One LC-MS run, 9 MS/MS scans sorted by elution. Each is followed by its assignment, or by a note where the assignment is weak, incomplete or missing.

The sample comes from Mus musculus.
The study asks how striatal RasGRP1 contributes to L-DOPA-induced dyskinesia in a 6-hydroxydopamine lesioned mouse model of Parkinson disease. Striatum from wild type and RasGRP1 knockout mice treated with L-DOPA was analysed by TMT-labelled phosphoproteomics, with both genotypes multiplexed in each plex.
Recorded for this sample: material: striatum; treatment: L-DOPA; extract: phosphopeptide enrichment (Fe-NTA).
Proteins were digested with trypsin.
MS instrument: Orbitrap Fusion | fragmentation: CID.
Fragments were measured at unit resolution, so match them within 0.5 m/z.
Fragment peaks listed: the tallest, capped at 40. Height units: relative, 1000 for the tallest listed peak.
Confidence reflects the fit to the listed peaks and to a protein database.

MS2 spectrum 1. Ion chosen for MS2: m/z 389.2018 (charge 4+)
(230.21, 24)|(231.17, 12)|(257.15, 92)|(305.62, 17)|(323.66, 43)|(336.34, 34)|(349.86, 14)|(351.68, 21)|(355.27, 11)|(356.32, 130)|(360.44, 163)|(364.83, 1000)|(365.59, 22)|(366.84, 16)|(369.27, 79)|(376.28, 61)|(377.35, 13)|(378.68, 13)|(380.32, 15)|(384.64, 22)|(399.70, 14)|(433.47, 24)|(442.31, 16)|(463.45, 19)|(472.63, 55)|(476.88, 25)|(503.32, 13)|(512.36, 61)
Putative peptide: [TMT6plex]-RGS[Phospho]GSESAHK[TMT6plex] (confidence 80%); [TMT6plex]-RGSGS[Phospho]ESAHK[TMT6plex] (confidence 15%)
Same sequence; the site is what is uncertain.
Peaks accounted for under the best match:
| m/z | ion |
|---|---|
| 376.28 | y1 +K[TMT6plex] |
| 336.34 | y4 2+ +SAH |
| 257.15 | y2 2+ or b3-H3PO4 2+ |
| 364.83 | parent-H3PO4 4+ |
| 377.35 | y1 13C |

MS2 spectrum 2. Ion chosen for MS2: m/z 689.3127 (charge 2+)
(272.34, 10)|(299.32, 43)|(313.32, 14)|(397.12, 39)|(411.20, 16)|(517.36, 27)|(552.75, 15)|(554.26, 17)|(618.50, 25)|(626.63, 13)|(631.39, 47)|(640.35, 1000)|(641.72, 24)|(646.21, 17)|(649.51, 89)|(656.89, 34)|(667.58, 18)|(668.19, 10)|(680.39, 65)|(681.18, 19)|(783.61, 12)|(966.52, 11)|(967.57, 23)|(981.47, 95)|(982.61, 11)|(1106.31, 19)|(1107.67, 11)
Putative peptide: [TMT6plex]-S[Phospho]PTHEMNPR (confidence 99%)
Peaks accounted for:
| m/z | ion |
|---|---|
| 517.36 | y4 |
| 981.47 | y8 |
| 397.12 | b1 +[TMT6plex]-S[Phospho] |
| 640.35 | parent-H3PO4 2+ |
| 680.39 | parent-H2O 2+ |
| 982.61 | y8 13C |

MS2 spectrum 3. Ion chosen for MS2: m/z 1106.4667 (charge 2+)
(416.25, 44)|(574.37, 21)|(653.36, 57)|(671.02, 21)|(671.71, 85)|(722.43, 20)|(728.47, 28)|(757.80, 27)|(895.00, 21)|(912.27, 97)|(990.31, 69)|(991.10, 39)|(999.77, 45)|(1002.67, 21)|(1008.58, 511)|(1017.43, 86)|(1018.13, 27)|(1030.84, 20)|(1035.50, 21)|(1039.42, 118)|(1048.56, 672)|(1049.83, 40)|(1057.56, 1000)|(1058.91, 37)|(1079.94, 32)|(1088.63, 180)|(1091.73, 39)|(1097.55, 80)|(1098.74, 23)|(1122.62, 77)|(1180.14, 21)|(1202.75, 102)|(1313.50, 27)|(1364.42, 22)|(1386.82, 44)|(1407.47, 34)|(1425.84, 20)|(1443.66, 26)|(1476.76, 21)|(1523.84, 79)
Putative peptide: [TMT6plex]-S[Phospho]GERSGYSS[Phospho]PGSPGTPGSR (confidence 20%); [TMT6plex]-SGERS[Phospho]GYSS[Phospho]PGSPGTPGSR (confidence 20%); [TMT6plex]-SGERS[Phospho]GYSSPGS[Phospho]PGTPGSR (confidence 15%); [TMT6plex]-S[Phospho]GERSGYSSPGS[Phospho]PGTPGSR (confidence 15%)
Same sequence; the site is what is uncertain.
Peaks accounted for under the best match:
| m/z | ion |
|---|---|
| 416.25 | y4 |
| 574.37 | y6 +GT |
| 671.71 | y7 +P |
| 1386.82 | y14 |
| 1035.50 | b8-H3PO4 |
| 1202.75 | b9-H3PO4 |
| 1443.66 | b12-H3PO4 |
| 1523.84 | b12-H2O |
| 1057.56 | parent-H3PO4 2+ |
| 1097.55 | parent-H2O 2+ |

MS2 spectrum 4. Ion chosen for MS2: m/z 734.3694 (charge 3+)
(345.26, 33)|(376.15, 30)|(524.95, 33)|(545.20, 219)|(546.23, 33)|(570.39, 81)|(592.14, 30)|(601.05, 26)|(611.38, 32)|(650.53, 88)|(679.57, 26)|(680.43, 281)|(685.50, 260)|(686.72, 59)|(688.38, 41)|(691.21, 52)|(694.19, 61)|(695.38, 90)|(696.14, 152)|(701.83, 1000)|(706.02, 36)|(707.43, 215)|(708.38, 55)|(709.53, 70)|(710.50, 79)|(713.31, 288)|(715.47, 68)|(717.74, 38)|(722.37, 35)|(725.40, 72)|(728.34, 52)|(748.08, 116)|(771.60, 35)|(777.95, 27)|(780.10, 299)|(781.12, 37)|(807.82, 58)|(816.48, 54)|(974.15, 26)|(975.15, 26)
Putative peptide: [TMT6plex]-DMS[Phospho]PSK[TMT6plex]DNM[Oxidation]APPK[TMT6plex] (confidence 80%); [TMT6plex]-DMSPS[Phospho]K[TMT6plex]DNM[Oxidation]APPK[TMT6plex] (confidence 20%)
Same sequence; the site is what is uncertain.
Peaks accounted for under the best match:
| m/z | ion |
|---|---|
| 376.15 | y1 +K[TMT6plex] |
| 570.39 | y3 +PP |
| 780.10 | y10 2+ |
| 345.26 | b1 +[TMT6plex]-D |
| 650.53 | b7 2+ |
| 707.43 | b8 2+ +N |
| 545.20 | b3-H3PO4 |
| 701.83 | parent-H3PO4 3+ |
| 546.23 | b3-H3PO4 13C |

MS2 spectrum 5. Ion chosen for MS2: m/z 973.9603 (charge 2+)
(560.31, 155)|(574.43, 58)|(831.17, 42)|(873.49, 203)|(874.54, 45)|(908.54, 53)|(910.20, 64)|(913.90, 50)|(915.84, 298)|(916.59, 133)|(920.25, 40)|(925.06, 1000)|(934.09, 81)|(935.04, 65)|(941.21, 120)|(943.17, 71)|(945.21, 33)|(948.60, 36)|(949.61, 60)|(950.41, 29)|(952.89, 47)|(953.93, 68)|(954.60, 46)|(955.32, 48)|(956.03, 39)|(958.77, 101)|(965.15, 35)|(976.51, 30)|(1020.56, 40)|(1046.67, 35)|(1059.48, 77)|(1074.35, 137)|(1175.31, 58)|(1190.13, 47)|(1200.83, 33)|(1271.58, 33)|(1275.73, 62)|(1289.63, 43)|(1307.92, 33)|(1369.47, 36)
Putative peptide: [TMT6plex]-TSSS[Phospho]SEWPSEPSK[TMT6plex] (confidence 30%); [TMT6plex]-TS[Phospho]SSSEWPSEPSK[TMT6plex] (confidence 25%); [TMT6plex]-TSS[Phospho]SSEWPSEPSK[TMT6plex] (confidence 15%); [TMT6plex]-T[Phospho]SSSSEWPSEPSK[TMT6plex] (confidence 15%)
Same sequence; the site is what is uncertain.
Peaks accounted for under the best match:
| m/z | ion |
|---|---|
| 560.31 | y3 +PSK[TMT6plex] |
| 873.49 | y6 +PSE |
| 1059.48 | y7 +W |
| 1275.73 | y9 +SE |
| 1074.35 | b7 |
| 976.51 | b7-H3PO4 |
| 1289.63 | b10-H3PO4 |
| 1369.47 | b10-H2O |
| 925.06 | parent-H3PO4 2+ |
| 874.54 | y6 13C |

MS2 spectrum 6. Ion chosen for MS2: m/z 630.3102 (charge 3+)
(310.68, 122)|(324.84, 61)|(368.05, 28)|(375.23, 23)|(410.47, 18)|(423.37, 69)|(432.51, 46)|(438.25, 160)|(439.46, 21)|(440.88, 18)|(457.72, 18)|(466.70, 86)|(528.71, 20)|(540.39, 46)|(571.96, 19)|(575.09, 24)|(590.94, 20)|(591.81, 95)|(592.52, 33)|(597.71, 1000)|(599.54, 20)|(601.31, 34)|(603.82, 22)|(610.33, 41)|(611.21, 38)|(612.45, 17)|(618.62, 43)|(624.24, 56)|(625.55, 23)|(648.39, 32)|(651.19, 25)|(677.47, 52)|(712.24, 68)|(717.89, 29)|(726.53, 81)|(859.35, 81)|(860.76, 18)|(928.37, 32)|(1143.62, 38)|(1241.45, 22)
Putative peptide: [TMT6plex]-AHPLSQS[Phospho]FSSYSIR (confidence 90%); [TMT6plex]-AHPLS[Phospho]QSFSSYSIR (confidence 5%)
Same sequence; the site is what is uncertain.
Peaks accounted for under the best match:
| m/z | ion |
|---|---|
| 375.23 | y3 +SIR |
| 712.24 | y6 +SSY |
| 859.35 | y7 +F |
| 1241.45 | y10 +SQS[Phospho] |
| 726.53 | y12 2+ +PL |
| 438.25 | b2 +[TMT6plex]-AH |
| 648.39 | b4 +PL |
| 324.84 | b4 2+ |
| 432.51 | b6 2+ +SQ |
| 928.37 | y8-H3PO4 |
| 528.71 | y9-H3PO4 2+ |
| 1143.62 | y10-H3PO4 |
| 677.47 | y12-H3PO4 2+ |
| 466.70 | b7-H3PO4 2+ |
| 540.39 | b8-H3PO4 2+ |
| 597.71 | parent-H3PO4 3+ |

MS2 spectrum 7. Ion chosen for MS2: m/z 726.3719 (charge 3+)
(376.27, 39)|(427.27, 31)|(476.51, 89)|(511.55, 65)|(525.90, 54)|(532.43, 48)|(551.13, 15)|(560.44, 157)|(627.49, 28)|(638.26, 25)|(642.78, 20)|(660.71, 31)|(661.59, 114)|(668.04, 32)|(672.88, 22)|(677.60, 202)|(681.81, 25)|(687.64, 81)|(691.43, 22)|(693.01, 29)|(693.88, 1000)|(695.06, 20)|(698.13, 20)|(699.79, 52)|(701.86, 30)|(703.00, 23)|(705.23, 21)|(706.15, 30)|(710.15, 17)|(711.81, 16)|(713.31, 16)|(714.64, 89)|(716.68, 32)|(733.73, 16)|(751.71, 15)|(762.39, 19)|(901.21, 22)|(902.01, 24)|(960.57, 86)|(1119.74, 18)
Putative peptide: [TMT6plex]-VIRS[Phospho]ADVS[Phospho]PTTEGVK[TMT6plex] (confidence 99%)
Peaks accounted for:
| m/z | ion |
|---|---|
| 376.27 | y1 +K[TMT6plex] |
| 532.43 | y3 +GV |
| 661.59 | y4 +E |
| 960.57 | y7 +PTT |
| 476.51 | b6 2+ |
| 525.90 | b7 2+ +V |
| 427.27 | b6-H3PO4 2+ |
| 1119.74 | b8-H3PO4 |
| 560.44 | b8-H3PO4 2+ |
| 693.88 | parent-H3PO4 3+ |

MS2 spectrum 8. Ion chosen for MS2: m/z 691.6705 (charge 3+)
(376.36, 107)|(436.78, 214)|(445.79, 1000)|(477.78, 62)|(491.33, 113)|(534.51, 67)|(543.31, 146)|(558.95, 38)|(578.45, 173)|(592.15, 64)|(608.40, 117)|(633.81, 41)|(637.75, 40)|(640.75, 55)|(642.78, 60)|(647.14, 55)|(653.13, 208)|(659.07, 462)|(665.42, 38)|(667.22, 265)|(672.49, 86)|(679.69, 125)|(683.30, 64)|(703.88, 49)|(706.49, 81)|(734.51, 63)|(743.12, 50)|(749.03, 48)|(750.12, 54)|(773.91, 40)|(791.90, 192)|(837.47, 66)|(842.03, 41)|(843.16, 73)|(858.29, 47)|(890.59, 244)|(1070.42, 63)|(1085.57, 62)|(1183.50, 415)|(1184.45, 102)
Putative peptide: [TMT6plex]-LTS[Phospho]SC[Carbamidomethyl]PDLPSQSDK[TMT6plex] (confidence 45%); [TMT6plex]-LTSS[Phospho]C[Carbamidomethyl]PDLPSQSDK[TMT6plex] (confidence 35%); [TMT6plex]-LT[Phospho]SSC[Carbamidomethyl]PDLPSQSDK[TMT6plex] (confidence 20%)
Same sequence; the site is what is uncertain.
Peaks accounted for under the best match:
| m/z | ion |
|---|---|
| 376.36 | y1 +K[TMT6plex] |
| 491.33 | y2 +D |
| 578.45 | y3 +S |
| 706.49 | y4 +Q |
| 890.59 | y6 +PS |
| 445.79 | y6 2+ |
| 608.40 | y9 2+ +PDL |
| 858.29 | b5 |
| 1070.42 | b7 +PD |
| 1183.50 | b8 +L |
| 791.90 | b12 2+ |
| 1085.57 | b8-H3PO4 |
| 543.31 | b8-H3PO4 2+ |
| 743.12 | b12-H3PO4 2+ |
| 659.07 | parent-H3PO4 3+ |
| 1184.45 | b8 13C |

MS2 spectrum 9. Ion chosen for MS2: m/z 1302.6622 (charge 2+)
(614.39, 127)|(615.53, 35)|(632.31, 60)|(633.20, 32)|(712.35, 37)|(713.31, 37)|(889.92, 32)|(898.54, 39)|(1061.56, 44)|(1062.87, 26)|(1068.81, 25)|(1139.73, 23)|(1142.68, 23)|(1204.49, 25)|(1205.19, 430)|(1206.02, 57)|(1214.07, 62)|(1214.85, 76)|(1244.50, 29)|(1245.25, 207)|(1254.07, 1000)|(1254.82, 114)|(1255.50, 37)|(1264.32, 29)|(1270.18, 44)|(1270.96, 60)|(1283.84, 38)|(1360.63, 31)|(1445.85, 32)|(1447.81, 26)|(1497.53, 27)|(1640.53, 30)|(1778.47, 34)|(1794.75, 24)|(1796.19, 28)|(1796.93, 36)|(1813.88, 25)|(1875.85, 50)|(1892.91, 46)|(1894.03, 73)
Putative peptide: [TMT6plex]-S[Phospho]LSDPK[TMT6plex]PLS[Phospho]PTAEESAK[TMT6plex] (confidence 50%); [TMT6plex]-SLS[Phospho]DPK[TMT6plex]PLS[Phospho]PTAEESAK[TMT6plex] (confidence 35%)
Same sequence; the site is what is uncertain.
Peaks accounted for under the best match:
| m/z | ion |
|---|---|
| 1061.56 | y8 |
| 1892.91 | y13 |
| 712.35 | b4 |
| 1875.85 | y13-NH3 |
| 614.39 | b4-H3PO4 |
| 1068.81 | b6-H3PO4 |
| 1445.85 | b9-H3PO4 |
| 1254.07 | parent-H3PO4 2+ |
| 615.53 | b4-H3PO4 13C |